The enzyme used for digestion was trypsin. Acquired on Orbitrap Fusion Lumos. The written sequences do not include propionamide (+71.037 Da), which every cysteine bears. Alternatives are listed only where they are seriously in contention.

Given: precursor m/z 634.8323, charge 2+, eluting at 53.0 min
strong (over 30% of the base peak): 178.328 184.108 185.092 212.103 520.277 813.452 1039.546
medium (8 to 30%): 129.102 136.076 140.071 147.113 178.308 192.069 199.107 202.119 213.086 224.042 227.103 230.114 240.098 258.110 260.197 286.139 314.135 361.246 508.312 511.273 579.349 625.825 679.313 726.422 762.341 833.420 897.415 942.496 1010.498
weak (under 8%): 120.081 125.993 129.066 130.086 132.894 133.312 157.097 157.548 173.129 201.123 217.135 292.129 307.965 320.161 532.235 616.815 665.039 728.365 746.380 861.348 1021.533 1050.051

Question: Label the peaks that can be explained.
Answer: 120.081 [immonium F], 129.102 [y1-H2O], 130.086 [y1-NH3], 147.113 [y1], 199.107 [TP internal], 202.119 [a2], 212.103 [b2-H2O], 213.086 [b2-NH3], 227.103 [PE internal], 230.114 [b2], 260.197 [y2], 314.135 [PES internal], 320.161 [AFT internal], 361.246 [y3], 508.312 [y4], 511.273 [y9-H2O^2+], 520.277 [y9^2+], 579.349 [y5], 625.825 [parent-H2O^2+], 679.313 [PESFAF internal], 726.422 [y6], 813.452 [y7], 942.496 [y8], 1021.533 [y9-H2O], 1039.546 [y9]

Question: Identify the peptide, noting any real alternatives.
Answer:
1. QTPESFAFTLK (99%)